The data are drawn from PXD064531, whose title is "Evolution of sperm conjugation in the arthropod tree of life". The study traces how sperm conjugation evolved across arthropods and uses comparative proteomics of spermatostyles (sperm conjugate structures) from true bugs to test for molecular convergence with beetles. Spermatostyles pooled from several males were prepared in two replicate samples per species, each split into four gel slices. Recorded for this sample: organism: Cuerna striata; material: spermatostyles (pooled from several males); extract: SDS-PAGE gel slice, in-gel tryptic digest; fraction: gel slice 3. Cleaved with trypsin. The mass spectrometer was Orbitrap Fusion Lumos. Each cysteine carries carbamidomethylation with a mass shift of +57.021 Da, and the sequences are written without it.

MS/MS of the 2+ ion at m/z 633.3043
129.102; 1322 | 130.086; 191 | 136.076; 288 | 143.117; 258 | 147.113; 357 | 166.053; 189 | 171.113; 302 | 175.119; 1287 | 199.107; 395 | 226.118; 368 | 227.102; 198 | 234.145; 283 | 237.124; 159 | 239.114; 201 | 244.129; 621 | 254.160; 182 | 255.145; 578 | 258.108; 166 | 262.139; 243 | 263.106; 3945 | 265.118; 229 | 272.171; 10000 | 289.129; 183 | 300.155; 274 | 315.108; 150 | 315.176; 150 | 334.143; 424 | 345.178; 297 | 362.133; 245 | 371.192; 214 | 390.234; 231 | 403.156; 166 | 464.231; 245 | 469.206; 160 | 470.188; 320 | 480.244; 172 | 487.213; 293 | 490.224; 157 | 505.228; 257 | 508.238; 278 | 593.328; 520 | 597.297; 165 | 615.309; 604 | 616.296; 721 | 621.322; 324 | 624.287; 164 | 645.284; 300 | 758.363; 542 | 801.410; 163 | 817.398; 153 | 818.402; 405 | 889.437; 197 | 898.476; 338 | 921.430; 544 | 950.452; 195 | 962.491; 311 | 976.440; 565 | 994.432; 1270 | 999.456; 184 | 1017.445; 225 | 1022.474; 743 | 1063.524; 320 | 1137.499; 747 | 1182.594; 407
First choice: KDTYIEEDPR
Reliability: secure
Mods: none | Precursor mass error: +0.4 ppm | Bonds covered: 7 of 9 | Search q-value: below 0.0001 | Precursor neutral mass: 1264.594 Da | Residues the ladder does not order: E6-D8
Annotation: 136.076 Y immonium, 175.119 y(1), 226.118 b(2)-H2O, 227.102 b(2)-NH3, 237.124 internal-TY-CO, 244.129 b(2), 254.160 y(2)-H2O, 255.145 y(2)-NH3, 265.118 internal-TY, 272.171 y(2), 345.178 b(3), 480.244 a(4), 490.224 b(4)-H2O, 508.238 b(4), 593.328 a(5), 621.322 b(5), 645.284 y(5), 758.363 y(6), 921.430 y(7), 994.432 b(8), 1022.474 y(8), 1137.499 y(9)